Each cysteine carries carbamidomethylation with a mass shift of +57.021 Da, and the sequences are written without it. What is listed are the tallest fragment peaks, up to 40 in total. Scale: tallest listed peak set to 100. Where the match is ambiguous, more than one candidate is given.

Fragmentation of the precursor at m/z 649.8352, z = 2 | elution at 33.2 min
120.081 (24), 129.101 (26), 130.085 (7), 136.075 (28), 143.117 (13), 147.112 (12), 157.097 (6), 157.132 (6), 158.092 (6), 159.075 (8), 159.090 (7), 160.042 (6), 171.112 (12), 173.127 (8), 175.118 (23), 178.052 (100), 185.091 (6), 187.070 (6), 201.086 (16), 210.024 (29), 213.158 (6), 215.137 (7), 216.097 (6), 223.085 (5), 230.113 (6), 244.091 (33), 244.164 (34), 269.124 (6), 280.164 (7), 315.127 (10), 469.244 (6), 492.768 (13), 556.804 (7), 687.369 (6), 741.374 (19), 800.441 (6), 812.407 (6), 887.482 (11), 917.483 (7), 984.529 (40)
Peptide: GGEAPSILNTDPK (0.99)
Precursor error: +3.4 ppm; Bond coverage: 7 of 12; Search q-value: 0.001; Neutral mass: 1297.656 Da; Order taken from the database: G1-E3, L8-D11
Marked peaks: 129.10: y1-H2O, 130.09: y1-NH3, 147.11: y1, 216.10: a3, 244.09: b3, 244.16: y2, 315.13: b4, 492.77: y9++, 687.37: y6, 800.44: y7, 887.48: y8, 984.53: y9

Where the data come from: Sample details: material: tomb wall material. Proteolysis was carried out with trypsin. Mass spectrometer: Orbitrap Exploris 480.